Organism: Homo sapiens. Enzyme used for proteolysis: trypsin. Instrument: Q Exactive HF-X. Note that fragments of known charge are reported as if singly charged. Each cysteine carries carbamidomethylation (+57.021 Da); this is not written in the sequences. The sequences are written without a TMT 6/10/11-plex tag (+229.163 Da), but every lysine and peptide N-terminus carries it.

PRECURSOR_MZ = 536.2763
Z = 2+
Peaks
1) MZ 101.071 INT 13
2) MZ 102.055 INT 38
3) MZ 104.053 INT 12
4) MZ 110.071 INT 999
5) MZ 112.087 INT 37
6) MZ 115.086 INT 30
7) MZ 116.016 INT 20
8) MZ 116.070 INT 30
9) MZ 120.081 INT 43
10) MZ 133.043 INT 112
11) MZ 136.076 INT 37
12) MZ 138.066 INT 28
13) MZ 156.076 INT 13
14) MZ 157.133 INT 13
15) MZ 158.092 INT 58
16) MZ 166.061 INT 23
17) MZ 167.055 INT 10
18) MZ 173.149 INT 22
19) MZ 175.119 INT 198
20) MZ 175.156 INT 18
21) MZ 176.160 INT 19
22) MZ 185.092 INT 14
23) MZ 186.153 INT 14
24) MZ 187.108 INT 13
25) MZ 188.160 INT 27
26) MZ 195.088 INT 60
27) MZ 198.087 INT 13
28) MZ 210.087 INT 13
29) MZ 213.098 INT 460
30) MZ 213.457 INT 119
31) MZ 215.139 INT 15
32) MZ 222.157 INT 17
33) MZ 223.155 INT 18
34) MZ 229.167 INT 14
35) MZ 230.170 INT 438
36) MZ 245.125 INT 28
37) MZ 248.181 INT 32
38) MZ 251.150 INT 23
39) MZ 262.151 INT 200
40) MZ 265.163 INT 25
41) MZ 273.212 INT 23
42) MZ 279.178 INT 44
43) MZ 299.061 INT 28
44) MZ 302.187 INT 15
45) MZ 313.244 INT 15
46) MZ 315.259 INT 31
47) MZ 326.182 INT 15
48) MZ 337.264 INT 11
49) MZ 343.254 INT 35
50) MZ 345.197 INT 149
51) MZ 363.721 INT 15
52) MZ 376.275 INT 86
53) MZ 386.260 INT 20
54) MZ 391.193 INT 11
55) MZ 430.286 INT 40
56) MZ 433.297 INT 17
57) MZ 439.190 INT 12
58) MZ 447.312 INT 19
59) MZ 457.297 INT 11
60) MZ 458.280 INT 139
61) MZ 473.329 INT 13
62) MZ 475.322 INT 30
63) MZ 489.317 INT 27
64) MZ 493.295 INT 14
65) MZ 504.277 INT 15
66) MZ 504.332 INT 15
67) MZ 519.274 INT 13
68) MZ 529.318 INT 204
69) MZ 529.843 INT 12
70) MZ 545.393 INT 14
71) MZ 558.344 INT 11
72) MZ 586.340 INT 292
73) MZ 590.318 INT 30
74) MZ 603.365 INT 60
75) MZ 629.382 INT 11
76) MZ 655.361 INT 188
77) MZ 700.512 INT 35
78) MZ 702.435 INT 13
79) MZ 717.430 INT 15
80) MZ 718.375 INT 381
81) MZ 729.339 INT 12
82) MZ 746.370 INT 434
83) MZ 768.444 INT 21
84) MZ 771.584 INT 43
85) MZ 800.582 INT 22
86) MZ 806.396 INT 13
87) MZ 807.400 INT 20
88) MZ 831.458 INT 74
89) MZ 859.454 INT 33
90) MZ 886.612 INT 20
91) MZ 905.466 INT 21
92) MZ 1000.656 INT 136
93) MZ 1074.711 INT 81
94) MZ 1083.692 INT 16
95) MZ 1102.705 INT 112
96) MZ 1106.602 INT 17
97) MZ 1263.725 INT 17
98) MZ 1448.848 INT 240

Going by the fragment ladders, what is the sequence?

The precursor ion at m/z 536.2763 carries charge 2+, so its neutral mass is 1070.538 Da.

b ions: N-terminus first, starting mass one proton (1.007):
b1 345.197: +344.190 = D with the terminal +229.16
b2 458.280: +113.083 = L/I
b3 529.318: +71.038 = A
b4 586.340: +57.022 = G
b5 746.370: +160.030 = C(+57.02)
b6 859.454: +113.084 = L/I
The gap from the last b ion to the whole peptide (MH+, less water) is 194.08, which corresponds to a gap, perhaps G + H

Result: DLAGCL(194.08 Da), incomplete where a mass is shown. L stands for leucine or isoleucine, which have the same mass.

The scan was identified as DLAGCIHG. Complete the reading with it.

194.08 Da is HG, whose residues add up to 194.080.
Its calculated mass is 1070.538 Da, and the precursor gives 1070.538.

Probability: 98%
Interpreted peaks: 110.071 is imm(H), 133.043 is imm(C(cam)), 195.088 is y2-H2O, 213.098 is y2, 223.155 is int. IH-CO, 230.170 is intact tag, 251.150 is int. IH, 326.182 is y3, 345.197 is b1, 430.286 is a2, 458.280 is b2, 529.318 is b3, 558.344 is a4, 586.340 is b4, 718.375 is a5, 746.370 is b5, 831.458 is a6, 859.454 is b6